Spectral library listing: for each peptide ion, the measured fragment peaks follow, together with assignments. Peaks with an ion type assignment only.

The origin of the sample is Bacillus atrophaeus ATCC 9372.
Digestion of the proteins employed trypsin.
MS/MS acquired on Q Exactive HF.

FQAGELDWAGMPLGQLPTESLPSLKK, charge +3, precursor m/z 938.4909
1796.008 <8.8%> y17
1607.934 <47.8%> y15
1590.897 <3.5%> y15-NH3
1510.880 <3.6%> y14
1397.798 <16.8%> y13
1269.668 <9.2%> y24++
1212.718 <16.0%> y11
1206.524 <11.8%> b11
1188.509 <3.6%> b11-H2O
1141.105 <5.5%> y21++
1099.634 <100.0%> y10
1084.573 <5.3%> y20++
1081.615 <4.6%> y10-H2O
1075.483 <7.0%> b10
1027.065 <7.1%> y19++
1002.585 <8.1%> y9
934.017 <5.6%> y18++
898.501 <6.1%> y17++
804.473 <27.2%> y15++
772.491 <10.7%> y7
761.344 <4.6%> b7
743.340 <6.4%> b7-H2O
685.460 <4.6%> y6
606.864 <5.3%> y11++
572.376 <36.5%> y5
550.320 <17.8%> y10++
533.231 <4.2%> b5
509.307 <10.7%> int PLGQL
430.172 <3.1%> int DWAG
426.270 <5.6%> int PSLK
396.224 <24.4%> int PLGQ
347.171 <10.6%> b3
276.134 <45.6%> b2
275.208 <4.8%> y2
268.165 <6.6%> int PLG
259.107 <12.7%> b2-NH3
258.107 <4.0%> int AGE
211.143 <6.7%> int PL
Confidence in the match: 99%